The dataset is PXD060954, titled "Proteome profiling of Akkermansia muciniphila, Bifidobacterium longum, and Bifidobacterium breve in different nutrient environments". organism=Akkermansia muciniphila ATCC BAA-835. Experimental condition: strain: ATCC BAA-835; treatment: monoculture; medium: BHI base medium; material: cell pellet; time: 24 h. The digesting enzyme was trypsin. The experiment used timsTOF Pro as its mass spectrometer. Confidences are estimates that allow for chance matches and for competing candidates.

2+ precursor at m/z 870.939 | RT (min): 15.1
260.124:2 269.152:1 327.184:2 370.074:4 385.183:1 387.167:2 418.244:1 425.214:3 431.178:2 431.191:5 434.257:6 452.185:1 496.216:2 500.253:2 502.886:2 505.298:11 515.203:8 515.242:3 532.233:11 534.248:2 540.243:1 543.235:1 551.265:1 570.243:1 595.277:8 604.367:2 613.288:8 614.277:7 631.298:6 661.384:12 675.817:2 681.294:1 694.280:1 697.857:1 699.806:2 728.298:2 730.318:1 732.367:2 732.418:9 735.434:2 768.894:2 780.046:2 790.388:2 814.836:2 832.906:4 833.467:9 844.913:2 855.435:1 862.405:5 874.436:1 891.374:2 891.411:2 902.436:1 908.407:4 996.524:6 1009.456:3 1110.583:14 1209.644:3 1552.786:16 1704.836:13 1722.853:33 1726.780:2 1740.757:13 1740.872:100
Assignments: {"1740.872": "parent", "1552.786": "y(16)", "1110.583": "y(11)", "661.384": "y(7)", "532.233": "b(6)", "505.298": "y(5)", "833.467": "y(9)", "732.418": "y(8)", "613.288": "b(7)-H2O", "515.203": "b(6)-NH3", "614.277": "b(7)-NH3", "996.524": "y(10)", "434.257": "y(4)", "631.298": "b(7)", "431.191": "b(5)", "908.407": "b(9)", "1009.456": "b(10)", "1209.644": "y(12)", "891.374": "b(9)-NH3", "260.124": "b(3)", "604.367": "y(6)", "732.367": "y(15)-H2O++"}
Ranking:
1. STAGNTVNYTAGVASSLK	high
Formula: C73H121N21O28
Calculated mass: 1739.8690 Da
Intensity explained: 64%
Backbone bonds with an ion: 12 of 17
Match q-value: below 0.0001
Protein: YD repeat protein (Amuc_0036, B2UL94)
Location: 357-374
Protein's organism: Akkermansia muciniphila
Measured neutral mass: 1739.863 Da